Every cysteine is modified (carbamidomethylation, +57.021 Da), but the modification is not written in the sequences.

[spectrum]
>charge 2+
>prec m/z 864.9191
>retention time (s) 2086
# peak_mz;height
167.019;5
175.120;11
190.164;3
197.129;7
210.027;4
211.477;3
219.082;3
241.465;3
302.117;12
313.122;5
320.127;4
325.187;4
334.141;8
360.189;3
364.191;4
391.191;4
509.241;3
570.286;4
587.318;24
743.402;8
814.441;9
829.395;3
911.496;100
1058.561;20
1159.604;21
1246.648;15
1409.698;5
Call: MSTYSTFPAGVPVSER (0.99)
Mods: none
Formula: C76H117N19O25S
Theoretical neutral mass: 1727.8189 Da
Intensity explained: 85%
Backbone bonds with an ion: 11 of 15
Explained peaks: 175.120 -> y(1) | 391.191 -> y(3) | 587.318 -> y(5) | 743.402 -> y(7) | 814.441 -> y(8) | 911.496 -> y(9) | 1058.561 -> y(10) | 1159.604 -> y(11) | 1246.648 -> y(12) | 1409.698 -> y(13) | 219.082 -> b(2) | 320.127 -> b(3) | 570.286 -> y(5)-NH3 | 302.117 -> b(3)-H2O | 197.129 -> internal-VP | 325.187 -> internal-PAGV

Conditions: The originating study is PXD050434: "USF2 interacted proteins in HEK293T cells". Sample species: Homo sapiens. Conditions of this sample: strain: HEK293T; material: cells; genotype: overexpression of GFP-USF2; treatment: GFP-Trap pull-down (bait GFP-USF2); extract: GFP-Trap eluate. Proteolysis was carried out with trypsin. Acquired on Orbitrap Exploris 240 with HCD.